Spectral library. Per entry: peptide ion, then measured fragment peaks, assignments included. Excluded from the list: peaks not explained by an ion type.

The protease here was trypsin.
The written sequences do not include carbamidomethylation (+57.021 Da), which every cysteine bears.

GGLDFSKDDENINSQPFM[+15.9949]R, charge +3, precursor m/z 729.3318
120.081 (34) "immonium F"
175.119 (15) "y1"
200.139 (11) "a3"
228.134 (20) "b3"
283.641 (13) "y4++"
343.160 (15) "b4"
469.221 (8) "y3"
490.229 (8) "b5"
502.276 (70) "y4-CH4SO"
566.274 (100) "y4"
630.337 (8) "y5-CH4SO"
694.333 (17) "y5"
717.366 (31) "y6-CH4SO"
781.365 (32) "y6"
831.410 (53) "y7-CH4SO"
878.383 (11) "y7-NH3"
895.406 (46) "y7"
935.411 (8) "b9"
1064.451 (23) "b10"
1161.476 (12) "b11-NH3"
1178.493 (49) "b11"
Certainty: high, 99%

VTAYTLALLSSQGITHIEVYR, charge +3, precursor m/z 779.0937
136.076 (98) "immonium Y"
157.133 (18) "int(LA-CO)"
173.128 (63) "a2"
175.119 (60) "y1"
183.113 (96) "b2-H2O"
185.128 (36) "int(LA)"
187.144 (20) "int(TL-CO)"
197.128 (20) "int(TL-H2O)"
199.180 (32) "int(LL-CO)"
201.123 (57) "b2"
207.113 (22) "int(AY-CO)"
215.139 (34) "int(TL)"
227.175 (29) "int(LL)"
235.108 (18) "int(AY)"
244.165 (25) "a3"
254.150 (100) "b3-H2O"
265.118 (16) "int(YT)"
272.159 (23) "b3"
286.176 (41) "int(TLA)"
298.212 (25) "int(LAL)"
318.144 (21) "int(TAY-H2O)"
336.154 (26) "int(TAY)"
338.182 (23) "y2"
437.250 (24) "y3"
566.292 (44) "y4"
651.843 (32) "y11++"
679.378 (39) "y5"
695.359 (76) "y12++"
751.900 (63) "y13++"
808.440 (55) "y14++"
816.435 (40) "y6"
843.962 (56) "y15++"
900.506 (24) "y16++"
917.482 (85) "y7"
951.026 (18) "y17++"
1030.570 (25) "y8"
1087.589 (75) "y9"
1215.650 (35) "y10"
1302.680 (44) "y11"
1389.709 (93) "y12"
1502.790 (35) "y13"
Certainty: high, 99%

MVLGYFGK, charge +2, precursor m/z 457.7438
104.053 (20) "immonium M"
120.081 (6) "immonium F"
129.102 (11) "y1-H2O"
130.086 (4) "y1-NH3"
136.076 (19) "immonium Y"
147.113 (6) "y1"
185.165 (3) "int(VL-CO)"
186.124 (5) "y2-H2O"
193.097 (1) "int(GY-CO)"
203.121 (100) "a2"
204.134 (25) "y2"
213.159 (1) "int(VL)"
221.092 (1) "int(GY)"
231.116 (20) "b2"
270.181 (1) "int(VLG)"
333.193 (1) "y3-H2O"
334.176 (14) "y3-NH3"
351.202 (31) "y3"
368.160 (3) "int(GYF)"
425.181 (3) "int(GYFG)"
481.244 (1) "int(LGYF)"
514.265 (9) "y4"
571.287 (29) "y5"
684.370 (53) "y6"
783.438 (9) "y7"
Certainty: high, 99%